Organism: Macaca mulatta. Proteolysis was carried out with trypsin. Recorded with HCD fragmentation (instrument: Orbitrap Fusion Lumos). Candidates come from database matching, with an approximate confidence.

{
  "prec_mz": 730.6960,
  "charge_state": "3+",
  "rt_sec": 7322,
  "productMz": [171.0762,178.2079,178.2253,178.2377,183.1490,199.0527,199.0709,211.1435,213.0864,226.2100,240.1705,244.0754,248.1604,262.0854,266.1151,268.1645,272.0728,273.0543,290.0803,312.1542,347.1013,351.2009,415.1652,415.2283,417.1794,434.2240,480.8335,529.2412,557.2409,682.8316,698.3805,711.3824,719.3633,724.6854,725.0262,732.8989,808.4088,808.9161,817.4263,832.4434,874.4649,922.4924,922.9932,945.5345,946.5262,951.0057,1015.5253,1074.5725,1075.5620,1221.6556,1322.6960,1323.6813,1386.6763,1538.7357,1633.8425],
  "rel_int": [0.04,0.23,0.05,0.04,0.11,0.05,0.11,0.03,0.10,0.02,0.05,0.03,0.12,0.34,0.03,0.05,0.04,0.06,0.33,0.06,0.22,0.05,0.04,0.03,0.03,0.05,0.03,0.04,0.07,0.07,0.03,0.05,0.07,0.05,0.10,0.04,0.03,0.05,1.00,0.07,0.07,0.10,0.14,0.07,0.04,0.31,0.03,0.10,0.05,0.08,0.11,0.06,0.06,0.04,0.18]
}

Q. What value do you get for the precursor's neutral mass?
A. Evaluating 3 × (m/z − 1.00728) gives 2189.066 Da.

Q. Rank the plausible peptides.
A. C(cam)EGPIPDVTFELLREGETK, very strong, 99%

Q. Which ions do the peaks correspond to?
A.
y14^2: 817.4263
a2: 262.0854
b2: 290.0803
y17^2: 951.0057
b3: 347.1013
y14: 1633.8425
y16^2 M+1: 922.9932
y2: 248.1604
y11: 1322.6960
internal PI-CO: 183.1490
y9: 1074.5725
y16^2: 922.4924
internal PD: 213.0864
parent-NH3^3: 725.0262
y10: 1221.6556
y6: 719.3633
y8: 945.5345
b5: 557.2409
y7: 832.4434
internal PDV: 312.1542
y14-NH3^2: 808.9161
parent-H2O^3: 724.6854
y12^2: 711.3824
y4: 434.2240
internal GPI: 268.1645
b2-H2O: 272.0728
a5: 529.2412
y18^2: 1015.5253
internal PI: 211.1435

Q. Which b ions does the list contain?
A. b2, b3 and b5.

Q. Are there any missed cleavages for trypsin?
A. Yes: after R14 (1 in all).

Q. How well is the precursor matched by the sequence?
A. From the calculated m/z, 730.6964, an error of -0.6 ppm follows.

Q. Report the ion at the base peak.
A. The ion y14^2 gives the peak at m/z 817.4263; it corresponds to the last 14 residues (PDVTFELLREGETK), charge 2+.